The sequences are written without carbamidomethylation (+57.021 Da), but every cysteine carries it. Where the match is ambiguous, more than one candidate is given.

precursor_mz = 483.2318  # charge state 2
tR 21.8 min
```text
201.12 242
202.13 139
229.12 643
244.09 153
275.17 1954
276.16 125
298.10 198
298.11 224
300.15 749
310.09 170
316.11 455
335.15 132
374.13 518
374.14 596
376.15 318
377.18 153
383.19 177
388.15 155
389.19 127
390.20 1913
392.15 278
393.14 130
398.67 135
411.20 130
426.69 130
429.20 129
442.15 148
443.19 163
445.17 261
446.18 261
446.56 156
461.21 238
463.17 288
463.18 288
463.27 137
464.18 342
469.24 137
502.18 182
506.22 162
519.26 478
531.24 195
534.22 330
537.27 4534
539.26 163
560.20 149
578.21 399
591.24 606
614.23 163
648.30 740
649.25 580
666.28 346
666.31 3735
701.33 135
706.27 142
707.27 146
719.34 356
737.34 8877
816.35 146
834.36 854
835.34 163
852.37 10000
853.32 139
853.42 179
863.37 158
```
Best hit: LDAEFDAGK, 0.99
PTMs: none
Chemical formula: C42H64N10O16
Precursor error: -1.2 ppm
Bond coverage: 6 of 8
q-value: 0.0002
Protein match: 2-oxoglutarate dehydrogenase E1 component (sucA, A0A0H3C4B5)
Taxon: Caulobacter vibrioides
Residues whose order the peaks leave open: A7-K9
Ion assignments:
- a2, 201.12
- b2, 229.12
- int. DAG, 244.09
- y3, 275.17
- int. DAE-H2O, 298.11
- b3, 300.15
- int. DAE, 316.11
- y4, 390.20
- y8 2+, 426.69
- b4, 429.20
- int. DAEF, 463.18
- y5-H2O, 519.26
- y5, 537.27
- y6-H2O, 648.30
- y6, 666.31
- y7-H2O, 719.34
- y7, 737.34
- y8-H2O, 834.36
- y8-NH3, 835.34
- y8, 852.37

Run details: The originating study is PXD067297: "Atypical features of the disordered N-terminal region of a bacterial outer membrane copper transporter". The sample derives from Caulobacter vibrioides NA1000. Sample details: strain: NA1000; medium: PYE. Digestion was done with trypsin. Instrument: timsTOF Pro.